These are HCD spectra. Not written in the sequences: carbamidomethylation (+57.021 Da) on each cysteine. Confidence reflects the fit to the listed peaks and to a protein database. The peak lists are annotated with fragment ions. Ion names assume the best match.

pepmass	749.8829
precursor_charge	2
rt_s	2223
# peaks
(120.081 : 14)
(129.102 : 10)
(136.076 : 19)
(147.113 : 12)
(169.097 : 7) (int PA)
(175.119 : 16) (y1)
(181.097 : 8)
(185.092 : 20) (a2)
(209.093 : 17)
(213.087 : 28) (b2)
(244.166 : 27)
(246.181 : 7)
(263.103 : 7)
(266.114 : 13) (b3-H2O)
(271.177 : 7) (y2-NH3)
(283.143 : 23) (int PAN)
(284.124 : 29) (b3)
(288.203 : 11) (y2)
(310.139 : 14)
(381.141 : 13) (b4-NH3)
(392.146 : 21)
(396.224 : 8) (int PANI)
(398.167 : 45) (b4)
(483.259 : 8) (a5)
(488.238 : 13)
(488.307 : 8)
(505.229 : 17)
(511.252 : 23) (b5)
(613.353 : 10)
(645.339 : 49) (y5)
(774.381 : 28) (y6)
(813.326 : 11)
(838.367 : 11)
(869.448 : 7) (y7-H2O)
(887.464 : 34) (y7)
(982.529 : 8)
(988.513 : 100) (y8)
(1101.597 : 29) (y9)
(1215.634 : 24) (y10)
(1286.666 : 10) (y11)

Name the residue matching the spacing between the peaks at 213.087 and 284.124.
Difference 71.037, in line with alanine (A) (residue mass 71.037).

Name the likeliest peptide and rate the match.
DPANITLEPMEIR
P(correct): 99%

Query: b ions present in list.
b2, b3, b4 and b5.

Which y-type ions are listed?
y1, y2, y5, y6, y7, y8, y9, y10 and y11.

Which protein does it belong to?
Lysosomal alpha-mannosidase (MAN2B1, O00754), residues 986 to 998.

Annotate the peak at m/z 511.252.
m/z 511.252 is due to b5, that is, the first 5 residues (DPANI), charge 1+.